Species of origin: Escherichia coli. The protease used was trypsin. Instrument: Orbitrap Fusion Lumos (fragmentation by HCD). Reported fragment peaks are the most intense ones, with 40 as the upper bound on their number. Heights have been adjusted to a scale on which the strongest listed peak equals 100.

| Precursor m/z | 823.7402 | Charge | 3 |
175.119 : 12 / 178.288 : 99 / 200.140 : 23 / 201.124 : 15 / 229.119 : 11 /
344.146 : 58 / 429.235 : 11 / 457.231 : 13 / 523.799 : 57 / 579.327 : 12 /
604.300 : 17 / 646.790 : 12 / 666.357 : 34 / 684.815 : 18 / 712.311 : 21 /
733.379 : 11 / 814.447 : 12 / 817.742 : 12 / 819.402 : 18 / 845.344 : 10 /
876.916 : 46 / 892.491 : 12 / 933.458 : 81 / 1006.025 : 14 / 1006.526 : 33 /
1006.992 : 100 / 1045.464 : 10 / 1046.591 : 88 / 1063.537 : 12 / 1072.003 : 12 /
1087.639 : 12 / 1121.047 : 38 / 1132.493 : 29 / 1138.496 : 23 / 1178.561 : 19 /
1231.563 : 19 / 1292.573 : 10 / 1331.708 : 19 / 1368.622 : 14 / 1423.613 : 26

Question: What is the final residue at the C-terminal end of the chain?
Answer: It is arginine (R).

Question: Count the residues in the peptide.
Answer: 21 residues.

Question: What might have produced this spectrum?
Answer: LDDLFIDGLVHVSSLDNDYYR, almost certain

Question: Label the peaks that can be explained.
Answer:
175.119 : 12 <y1> / 178.288 : 99 <?> / 200.140 : 23 <?> / 201.124 : 15 <a2> / 229.119 : 11 <b2> /
344.146 : 58 <b3> / 429.235 : 11 <a4> / 457.231 : 13 <b4> / 523.799 : 57 <?> / 579.327 : 12 <?> /
604.300 : 17 <b5> / 646.790 : 12 <?> / 666.357 : 34 <?> / 684.815 : 18 <y11^2> / 712.311 : 21 <y5-H2O> /
733.379 : 11 <?> / 814.447 : 12 <?> / 817.742 : 12 <parent-H2O^3> / 819.402 : 18 <y14^2> / 845.344 : 10 <y6> /
876.916 : 46 <y15^2> / 892.491 : 12 <?> / 933.458 : 81 <y16^2> / 1006.025 : 14 <?> / 1006.526 : 33 <?> /
1006.992 : 100 <y17^2> / 1045.464 : 10 <y8> / 1046.591 : 88 <?> / 1063.537 : 12 <y18^2> / 1072.003 : 12 <?> /
1087.639 : 12 <?> / 1121.047 : 38 <y19^2> / 1132.493 : 29 <y9> / 1138.496 : 23 <?> / 1178.561 : 19 <y20^2> /
1231.563 : 19 <y10> / 1292.573 : 10 <?> / 1331.708 : 19 <?> / 1368.622 : 14 <y11> / 1423.613 : 26 <?>

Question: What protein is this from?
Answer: Ribonuclease R (rnr, P21499), residues 663 to 683.

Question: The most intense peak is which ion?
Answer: Ion y17^2 is the peak at m/z 1006.992: the last 17 residues (FIDGLVHVSSLDNDYYR), charge 2+.

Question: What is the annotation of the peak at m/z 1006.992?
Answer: The ion at m/z 1006.992 is y17^2, corresponding to the last 17 residues (FIDGLVHVSSLDNDYYR), charge 2+.

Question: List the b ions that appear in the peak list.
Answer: b2, b3, b4 and b5.